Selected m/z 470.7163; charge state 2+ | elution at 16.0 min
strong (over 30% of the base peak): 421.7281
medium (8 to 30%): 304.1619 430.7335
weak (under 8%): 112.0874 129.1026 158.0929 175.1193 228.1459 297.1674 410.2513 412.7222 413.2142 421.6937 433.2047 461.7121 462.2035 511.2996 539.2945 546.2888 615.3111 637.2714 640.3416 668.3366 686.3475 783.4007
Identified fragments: {"175.1193": "y1 +R", "304.1619": "y2 +E", "433.2047": "y3 +E", "546.2888": "y4 +L", "228.1459": "b2 +RA", "637.2714": "b5 +S(ph)LE", "158.0929": "y1-NH3", "615.3111": "y5-H3PO4", "686.3475": "y6-H3PO4", "297.1674": "b3-H3PO4", "410.2513": "b4-H3PO4", "539.2945": "b5-H3PO4", "668.3366": "b6-H3PO4", "421.7281": "parent-H3PO4²⁺", "461.7121": "parent-H2O²⁺", "462.2035": "parent-NH3²⁺", "112.0874": "immonium R-NH3"}
Putative peptide: RAS(ph)LEER
Probability: 99%
Modifications: phosphorylation on S3
Precursor mass error: +0.6 ppm
Source protein: Peroxisome biogenesis factor 10 (PEX10, O60683)
Position in protein: 259-265
Species: Homo sapiens
Residues the ladder does not order: R1-A2

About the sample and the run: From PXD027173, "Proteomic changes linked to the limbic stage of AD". The sample analysed here came from Homo sapiens. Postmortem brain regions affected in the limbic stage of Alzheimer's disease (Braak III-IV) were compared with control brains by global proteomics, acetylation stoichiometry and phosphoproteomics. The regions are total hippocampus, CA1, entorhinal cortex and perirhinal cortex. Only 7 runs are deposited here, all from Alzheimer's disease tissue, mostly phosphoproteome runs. Sample conditions: material: brain tissue, hippocampal formation; clinical group: Alzheimer's disease (Braak stage III-IV); extract: Fe(III)-IMAC phosphopeptide enrichment. The enzyme used for digestion was trypsin. Instrument: Q Exactive HF; fragmentation: HCD.